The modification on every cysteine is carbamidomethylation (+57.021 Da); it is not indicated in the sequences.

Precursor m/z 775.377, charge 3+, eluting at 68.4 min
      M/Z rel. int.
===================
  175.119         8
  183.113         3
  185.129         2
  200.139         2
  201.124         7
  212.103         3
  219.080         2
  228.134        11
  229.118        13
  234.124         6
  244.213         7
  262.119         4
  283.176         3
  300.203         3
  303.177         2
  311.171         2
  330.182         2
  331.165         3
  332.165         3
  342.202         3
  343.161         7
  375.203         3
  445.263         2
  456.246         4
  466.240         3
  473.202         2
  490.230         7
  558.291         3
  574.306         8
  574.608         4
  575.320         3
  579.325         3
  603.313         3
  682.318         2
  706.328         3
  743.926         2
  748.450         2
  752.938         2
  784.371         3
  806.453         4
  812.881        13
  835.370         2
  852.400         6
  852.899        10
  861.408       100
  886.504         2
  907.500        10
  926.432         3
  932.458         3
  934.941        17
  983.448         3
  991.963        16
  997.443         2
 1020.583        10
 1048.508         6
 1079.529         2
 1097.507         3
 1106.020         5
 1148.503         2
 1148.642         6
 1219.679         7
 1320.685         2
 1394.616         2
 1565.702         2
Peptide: IDINFPGGVSTEEIYDENRR (prob. 0.99)
PTMs: none | Elemental formula: C100H154N28O36 | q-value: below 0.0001
What each peak is:
ion	m/z
y15²⁺	861.408
y16²⁺	934.941
y17²⁺	991.963
b2	229.118
y14²⁺	812.881
int IN	228.134
y15-NH3²⁺	852.899
y1	175.119
y4	574.306
a2	201.124
int DIN	343.161
int DINF	490.230
int NF-CO	234.124
y6	852.400
y18²⁺	1048.508
y19²⁺	1106.020
int NF	262.119
b4	456.246
y17-NH3²⁺	983.448
int INF	375.203
b5	603.313
y11²⁺	706.328
y13²⁺	784.371
y19-NH3²⁺	1097.507
b3	342.202
int PGG	212.103
a5	575.320
y16-NH3²⁺	926.432
int PGGV	311.171
int IN-CO	200.139
y11-NH3	1394.616
y6-NH3	835.370
y3	445.263
Likely interfering peptide: IAM[Oxidation]AQLTNLLYQR, 2+, precursor 775.92. Ions: b2 185.129, y2 303.177, b3 332.165, y3 466.240, y4 579.325, y6 806.453, y7 907.500, y8 1020.583, y9 1148.642, y10 1219.679

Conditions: Sample species: Entamoeba histolytica HM-1:IMSS. Recorded for this sample: strain: HM-1:IMSS; material: trophozoites; genotype: HA-EhRacM overexpression; treatment: DSP crosslinking; medium: BIS medium; extract: anti-HA co-immunoprecipitation eluate. The digestion used trypsin. Instrument = Orbitrap Fusion Lumos.